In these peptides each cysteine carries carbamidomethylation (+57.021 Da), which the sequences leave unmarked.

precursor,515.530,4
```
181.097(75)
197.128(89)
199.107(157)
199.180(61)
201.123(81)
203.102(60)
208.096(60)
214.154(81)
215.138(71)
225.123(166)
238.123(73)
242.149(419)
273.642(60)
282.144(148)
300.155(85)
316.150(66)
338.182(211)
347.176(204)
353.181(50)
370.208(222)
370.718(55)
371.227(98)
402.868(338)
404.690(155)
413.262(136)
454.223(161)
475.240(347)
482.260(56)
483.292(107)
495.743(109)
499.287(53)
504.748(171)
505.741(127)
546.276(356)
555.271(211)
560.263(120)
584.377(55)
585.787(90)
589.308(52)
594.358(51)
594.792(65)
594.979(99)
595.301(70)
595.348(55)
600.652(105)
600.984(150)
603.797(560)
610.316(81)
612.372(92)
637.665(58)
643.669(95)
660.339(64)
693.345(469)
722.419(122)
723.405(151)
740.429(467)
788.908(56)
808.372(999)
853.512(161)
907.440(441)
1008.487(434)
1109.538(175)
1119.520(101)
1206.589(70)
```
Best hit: LQQLKELPTTVDFAHYR [near certain]
Modifications: none; Monoisotopic mass: 2058.0898 Da; Explained intensity: 83%; Bond coverage: 13 of 16; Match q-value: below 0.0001; Precursor neutral mass: 2058.091 Da; Order not shown by the fragments: L1-Q2, K5-E6, Y16-R17
Peak annotations: internal-PT-H2O 181.097, internal-PT 199.107, internal-TV 201.123, internal-TT 203.102, a2 214.154, b2-NH3 225.123, y3^2 238.123, b2 242.149, y4^2 273.642, internal-PTT-H2O 282.144, internal-PTT 300.155, internal-TVD 316.150, y2 338.182, y5^2 347.176, b3-NH3 353.181, b3 370.208, b6^2 370.718, internal-LKE 371.227, y10^3 402.868, y6^2 404.690, y7^2 454.223, y3 475.240, b4 483.292, y8-H2O^2 495.743, internal-QLKE 499.287, y8^2 504.748, y4 546.276, y9^2 555.271, b5-NH3 594.358, y10-H2O^2 594.792, y10^2 603.797, y11^2 660.339, y5 693.345, b6-H2O 722.419, b6-NH3 723.405, b6 740.429, y13^2 788.908, y6 808.372, b7 853.512, y7 907.440, y8 1008.487, y9 1109.538, y10 1206.589

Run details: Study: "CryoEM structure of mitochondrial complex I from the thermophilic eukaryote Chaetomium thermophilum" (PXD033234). Source organism: Thermochaetoides thermophila. The sample: material: purified mitochondrial complex I. The peptides result from digestion with trypsin. Mass spectrometer: Orbitrap Fusion Lumos. Fragmentation method: HCD.